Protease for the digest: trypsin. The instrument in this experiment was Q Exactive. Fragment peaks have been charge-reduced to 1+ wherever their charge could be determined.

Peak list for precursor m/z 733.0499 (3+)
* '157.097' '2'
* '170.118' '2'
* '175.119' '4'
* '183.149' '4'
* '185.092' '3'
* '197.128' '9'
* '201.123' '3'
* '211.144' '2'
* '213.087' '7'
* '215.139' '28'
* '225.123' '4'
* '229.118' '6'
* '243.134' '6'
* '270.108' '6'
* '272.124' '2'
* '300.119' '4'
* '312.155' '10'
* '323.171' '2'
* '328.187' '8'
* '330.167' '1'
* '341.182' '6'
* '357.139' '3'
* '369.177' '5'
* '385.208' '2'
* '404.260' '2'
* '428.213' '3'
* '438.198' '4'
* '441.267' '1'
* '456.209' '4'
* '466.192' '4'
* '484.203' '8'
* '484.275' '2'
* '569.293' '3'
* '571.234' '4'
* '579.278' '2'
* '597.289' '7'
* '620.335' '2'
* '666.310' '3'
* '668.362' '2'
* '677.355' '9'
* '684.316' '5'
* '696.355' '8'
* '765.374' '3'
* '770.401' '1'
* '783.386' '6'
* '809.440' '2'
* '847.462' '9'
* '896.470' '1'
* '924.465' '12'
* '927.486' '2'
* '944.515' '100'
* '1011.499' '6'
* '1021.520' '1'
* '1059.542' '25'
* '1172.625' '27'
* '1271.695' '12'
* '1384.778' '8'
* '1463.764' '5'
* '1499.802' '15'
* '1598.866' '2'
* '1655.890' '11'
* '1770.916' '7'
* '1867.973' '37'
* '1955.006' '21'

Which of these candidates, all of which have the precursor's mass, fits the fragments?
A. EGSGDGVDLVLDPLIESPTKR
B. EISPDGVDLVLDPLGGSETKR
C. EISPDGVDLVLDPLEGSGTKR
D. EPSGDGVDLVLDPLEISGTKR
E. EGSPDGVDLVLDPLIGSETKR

Chosen: B (EISPDGVDLVLDPLGGSETKR). The number of matched b and y ions is 2 for A, 19 for B, 17 for C, 2 for D and 4 for E.

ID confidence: 99%
Annotation: y1 at 175.119 | y3 at 404.260 | y5 at 620.335 | y6 at 677.355 | y8 at 847.462 | y9 at 944.515 | y10 at 1059.542 | y11 at 1172.625 | y12 at 1271.695 | y13 at 1384.778 | y14 at 1499.802 | y15 at 1598.866 | y16 at 1655.890 | y17 at 1770.916 | y18 at 1867.973 | y19 at 1955.006 | b2 at 243.134 | b3 at 330.167 | b14 at 1463.764 | y9-NH3 at 927.486 | b2-H2O at 225.123 | b3-H2O at 312.155 | a2 at 215.139 | int. GV at 157.097 | int. PL-CO at 183.149 | int. SP at 185.092 | int. IS at 201.123 | int. PL at 211.144 | int. PD at 213.087 | int. DL at 229.118 | int. PDG at 270.108 | int. DGV at 272.124 | int. SPD at 300.119 | int. VDL at 328.187 | int. SPDG at 357.139 | int. PDGV at 369.177 | int. GVDL at 385.208 | int. DLVL at 441.267 | int. PDGVD at 484.203 | int. PDGVDL at 597.289